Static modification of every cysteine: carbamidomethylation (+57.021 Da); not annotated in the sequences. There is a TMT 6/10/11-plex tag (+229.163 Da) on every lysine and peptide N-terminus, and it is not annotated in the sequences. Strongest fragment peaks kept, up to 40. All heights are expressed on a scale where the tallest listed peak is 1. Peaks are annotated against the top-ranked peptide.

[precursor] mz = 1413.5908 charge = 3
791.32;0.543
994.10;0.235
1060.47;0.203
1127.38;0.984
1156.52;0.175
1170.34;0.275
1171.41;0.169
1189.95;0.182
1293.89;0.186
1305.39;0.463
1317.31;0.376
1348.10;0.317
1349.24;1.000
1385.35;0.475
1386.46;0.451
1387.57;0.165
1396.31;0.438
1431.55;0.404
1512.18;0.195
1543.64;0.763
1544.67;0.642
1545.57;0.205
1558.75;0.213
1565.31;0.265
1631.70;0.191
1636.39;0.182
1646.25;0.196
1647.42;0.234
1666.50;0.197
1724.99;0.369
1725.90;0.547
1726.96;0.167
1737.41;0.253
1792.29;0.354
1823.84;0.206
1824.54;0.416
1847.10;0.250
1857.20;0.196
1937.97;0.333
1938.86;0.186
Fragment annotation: none
Best match: none found
Observed mass: 4237.751 Da

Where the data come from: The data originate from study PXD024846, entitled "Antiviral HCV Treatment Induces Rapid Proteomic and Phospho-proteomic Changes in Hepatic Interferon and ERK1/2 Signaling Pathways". Origin (species): Homo sapiens. The sample: material: liver biopsy; clinical group: chronic hepatitis C virus infection; treatment: before and after direct-acting antiviral therapy mixed in TMT plex. Recorded on Orbitrap Fusion. Expect fragment mass errors of up to 0.5 m/z.